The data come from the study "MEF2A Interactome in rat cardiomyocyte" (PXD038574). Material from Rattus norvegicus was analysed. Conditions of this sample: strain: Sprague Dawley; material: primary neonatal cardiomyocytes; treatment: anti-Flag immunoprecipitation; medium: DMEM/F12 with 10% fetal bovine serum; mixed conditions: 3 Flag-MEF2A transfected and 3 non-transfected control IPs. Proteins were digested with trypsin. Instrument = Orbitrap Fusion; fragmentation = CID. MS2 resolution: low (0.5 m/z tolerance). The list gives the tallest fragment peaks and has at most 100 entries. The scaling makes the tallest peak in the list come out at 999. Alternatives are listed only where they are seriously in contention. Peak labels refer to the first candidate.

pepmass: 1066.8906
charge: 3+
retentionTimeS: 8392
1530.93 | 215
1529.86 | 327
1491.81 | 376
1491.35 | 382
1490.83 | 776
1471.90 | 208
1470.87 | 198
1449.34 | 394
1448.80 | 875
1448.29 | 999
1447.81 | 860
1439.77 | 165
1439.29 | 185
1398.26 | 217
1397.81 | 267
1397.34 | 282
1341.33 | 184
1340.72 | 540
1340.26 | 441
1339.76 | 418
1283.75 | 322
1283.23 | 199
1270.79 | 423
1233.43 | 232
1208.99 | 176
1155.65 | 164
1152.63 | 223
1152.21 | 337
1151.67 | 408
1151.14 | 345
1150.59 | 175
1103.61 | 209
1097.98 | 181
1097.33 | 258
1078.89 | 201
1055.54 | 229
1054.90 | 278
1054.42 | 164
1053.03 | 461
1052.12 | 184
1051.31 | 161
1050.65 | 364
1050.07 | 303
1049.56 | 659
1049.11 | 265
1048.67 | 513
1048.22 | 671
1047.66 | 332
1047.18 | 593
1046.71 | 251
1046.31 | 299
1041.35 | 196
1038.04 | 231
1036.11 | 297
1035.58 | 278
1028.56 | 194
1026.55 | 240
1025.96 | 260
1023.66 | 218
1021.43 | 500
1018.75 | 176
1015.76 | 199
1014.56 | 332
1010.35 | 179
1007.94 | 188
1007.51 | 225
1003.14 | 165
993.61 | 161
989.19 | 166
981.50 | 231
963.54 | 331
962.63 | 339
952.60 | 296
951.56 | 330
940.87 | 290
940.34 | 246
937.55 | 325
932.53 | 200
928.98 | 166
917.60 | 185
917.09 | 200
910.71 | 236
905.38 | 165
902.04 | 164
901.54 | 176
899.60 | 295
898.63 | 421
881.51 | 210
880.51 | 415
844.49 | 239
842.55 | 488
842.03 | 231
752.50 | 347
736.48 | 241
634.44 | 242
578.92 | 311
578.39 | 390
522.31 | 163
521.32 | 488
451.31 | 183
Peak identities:
521.32,b2+
1270.79,y8+ or b9+
898.63,b5+
1339.76,y21++
1151.14,y18++
1397.34,y22++
634.44,b3+
842.03,y12++
1471.90,y10+ iso1
1283.23,y20++
1470.87,y10+
1439.29,b21++
1155.65,y7+
522.31,b2+ iso1
Putative peptide: (+304.21)-TDITYPAGFMDVISIDK(+304.21)TGENFR
Reliability: 90%
PTMs: an iTRAQ 8-plex tag on the N-terminus and an iTRAQ 8-plex tag on K17; Intensity explained: 13%; Bond coverage: 8 of 22; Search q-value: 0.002; Protein match: Small ribosomal subunit protein eS4 (Rps4x, P62703); Organism: Rattus norvegicus; Neutral mass: 3197.650 Da; Order not shown by the fragments: T4-Y5, P6-D11, V12-I13, S14-D16, K17-N21, F22-R23